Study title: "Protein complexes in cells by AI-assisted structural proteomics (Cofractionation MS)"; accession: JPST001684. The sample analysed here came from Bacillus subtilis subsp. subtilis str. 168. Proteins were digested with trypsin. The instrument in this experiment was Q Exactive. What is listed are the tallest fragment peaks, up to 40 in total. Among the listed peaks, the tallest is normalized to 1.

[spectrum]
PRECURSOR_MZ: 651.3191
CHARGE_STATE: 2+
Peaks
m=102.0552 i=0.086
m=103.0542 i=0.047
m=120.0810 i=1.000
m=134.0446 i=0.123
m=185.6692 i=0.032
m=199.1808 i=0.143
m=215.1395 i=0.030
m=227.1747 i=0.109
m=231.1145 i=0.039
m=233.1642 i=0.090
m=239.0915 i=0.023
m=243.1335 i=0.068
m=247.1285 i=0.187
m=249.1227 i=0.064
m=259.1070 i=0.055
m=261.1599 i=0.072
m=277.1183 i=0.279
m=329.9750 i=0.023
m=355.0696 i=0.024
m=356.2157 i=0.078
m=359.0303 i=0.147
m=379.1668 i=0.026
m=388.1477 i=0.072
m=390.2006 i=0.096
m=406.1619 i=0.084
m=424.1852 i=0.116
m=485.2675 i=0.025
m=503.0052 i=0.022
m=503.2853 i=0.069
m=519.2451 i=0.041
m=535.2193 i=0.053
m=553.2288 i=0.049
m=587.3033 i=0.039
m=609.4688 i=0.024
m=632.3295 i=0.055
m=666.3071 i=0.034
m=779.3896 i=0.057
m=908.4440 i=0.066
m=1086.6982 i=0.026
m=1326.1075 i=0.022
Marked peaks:
- 134.0446: y1 +D
- 247.1285: y2 +I
- 227.1747: b2 +LL
- 356.2157: b3 +E
- 503.2853: b4 +F
- 632.3295: b5 +E
- 779.3896: b6 +F
- 908.4440: b7 +E
- 199.1808: a2
- 215.1395: LE-CO internal
- 233.1642: FI-CO internal
- 243.1335: LE internal
- 249.1227: EF-CO internal
- 259.1070: EF-H2O internal
- 261.1599: FI internal
- 277.1183: EF internal
- 388.1477: EFE-H2O internal
- 390.2006: LEF internal
- 406.1619: EFE internal
- 424.1852: FEF internal
- 519.2451: LEFE internal
- 553.2288: EFEF internal
- 102.0552: E immonium
- 120.0810: F immonium
Plausible peptides:
* LLEFEFEFID (99%)
Molecular formula: C64H88N10O19
Calculated mass: 1300.6227 Da
Error: +0.7 ppm
Backbone bonds with an ion: 8 of 9
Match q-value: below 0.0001
Protein match: GTPase Obg (obg, P20964)